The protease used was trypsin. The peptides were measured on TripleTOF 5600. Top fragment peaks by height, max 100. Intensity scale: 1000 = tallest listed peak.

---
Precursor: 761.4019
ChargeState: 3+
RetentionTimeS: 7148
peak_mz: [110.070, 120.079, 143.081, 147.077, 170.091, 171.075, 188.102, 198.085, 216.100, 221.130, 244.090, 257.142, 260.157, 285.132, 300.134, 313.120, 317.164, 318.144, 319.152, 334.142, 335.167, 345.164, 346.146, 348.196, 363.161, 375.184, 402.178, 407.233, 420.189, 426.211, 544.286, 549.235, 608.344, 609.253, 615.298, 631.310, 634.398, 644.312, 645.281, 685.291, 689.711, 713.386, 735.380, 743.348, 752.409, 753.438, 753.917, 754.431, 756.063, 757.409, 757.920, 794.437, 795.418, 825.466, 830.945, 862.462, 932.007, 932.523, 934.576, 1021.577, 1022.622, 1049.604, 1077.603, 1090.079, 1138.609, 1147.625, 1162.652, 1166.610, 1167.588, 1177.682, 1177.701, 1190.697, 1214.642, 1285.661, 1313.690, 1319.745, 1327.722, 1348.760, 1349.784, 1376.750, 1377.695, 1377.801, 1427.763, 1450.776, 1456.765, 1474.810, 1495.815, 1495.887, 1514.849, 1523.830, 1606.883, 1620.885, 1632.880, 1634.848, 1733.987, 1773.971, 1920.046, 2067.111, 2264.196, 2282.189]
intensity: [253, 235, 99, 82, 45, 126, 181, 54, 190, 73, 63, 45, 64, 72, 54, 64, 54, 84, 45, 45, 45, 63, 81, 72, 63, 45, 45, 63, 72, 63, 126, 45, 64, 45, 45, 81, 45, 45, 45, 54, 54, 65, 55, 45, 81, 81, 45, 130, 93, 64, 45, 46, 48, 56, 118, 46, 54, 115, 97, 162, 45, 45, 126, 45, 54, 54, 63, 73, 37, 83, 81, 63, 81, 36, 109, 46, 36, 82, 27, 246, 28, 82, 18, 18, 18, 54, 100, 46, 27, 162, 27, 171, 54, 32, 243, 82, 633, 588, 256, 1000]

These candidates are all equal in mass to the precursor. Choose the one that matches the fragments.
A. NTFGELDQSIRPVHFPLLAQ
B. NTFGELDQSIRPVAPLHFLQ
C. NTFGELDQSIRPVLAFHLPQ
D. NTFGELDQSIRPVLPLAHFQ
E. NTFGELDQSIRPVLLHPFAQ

B, i.e. NTFGELDQSIRPVAPLHFLQ. Count the b and y ions that match: 16 for A, 20 for B, 16 for C, 16 for D and 16 for E.

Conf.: confident
Annotation: precursor = 2282.189 | y17 = 1920.046 | y18 = 2067.111 | immonium H = 110.070 | y15 = 1733.987 | immonium F = 120.079 | b2 = 216.100 | a2 = 188.102 | y14 = 1620.885 | y9 = 1021.577 | y6 = 754.431 | y4 = 544.286 | y10 = 1177.682 | y1 = 147.077 | y12 = 1377.801 | b3-NH3 = 346.146 | b11++ = 631.310 | y13++ = 753.438 | b4 = 420.189 | y2 = 260.157 | b3 = 363.161 | y3 = 407.233 | y7 = 825.466 | b2-H2O = 198.085 | y18+++ = 689.711 | y16++ = 932.007 | internal-FGE = 334.142 | a3 = 335.167 | b4-H2O = 402.178 | b5 = 549.235 | b6-H2O = 644.312 | b6-NH3 = 645.281